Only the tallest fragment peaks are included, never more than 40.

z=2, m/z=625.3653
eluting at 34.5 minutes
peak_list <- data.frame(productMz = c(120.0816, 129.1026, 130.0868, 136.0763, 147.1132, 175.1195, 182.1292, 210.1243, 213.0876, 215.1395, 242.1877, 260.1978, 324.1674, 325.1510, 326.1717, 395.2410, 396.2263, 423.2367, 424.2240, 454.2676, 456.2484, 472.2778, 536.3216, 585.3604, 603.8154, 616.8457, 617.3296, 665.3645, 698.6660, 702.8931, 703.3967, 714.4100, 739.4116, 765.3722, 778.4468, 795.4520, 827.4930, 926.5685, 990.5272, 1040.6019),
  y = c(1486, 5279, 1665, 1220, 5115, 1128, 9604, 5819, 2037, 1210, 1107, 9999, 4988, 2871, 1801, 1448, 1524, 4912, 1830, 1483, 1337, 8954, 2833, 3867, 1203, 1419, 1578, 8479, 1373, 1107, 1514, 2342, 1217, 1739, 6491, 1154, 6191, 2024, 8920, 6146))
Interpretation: none found

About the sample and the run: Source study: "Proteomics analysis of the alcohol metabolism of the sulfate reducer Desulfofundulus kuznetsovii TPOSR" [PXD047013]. Biological source: Desulfofundulus sp. TPOSR. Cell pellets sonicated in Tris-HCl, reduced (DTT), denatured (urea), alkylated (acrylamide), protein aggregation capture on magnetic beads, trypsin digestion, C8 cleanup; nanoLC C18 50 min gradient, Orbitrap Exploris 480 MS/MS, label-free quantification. Sample conditions: strain: TPOSR (DSM 110707); genome: GCF_011393055.1; material: cells; treatment: lactate (20 mM) as electron donor; time: mid-exponential phase. Peptides were produced with trypsin as the protease. Acquired on Orbitrap Exploris 480 with HCD.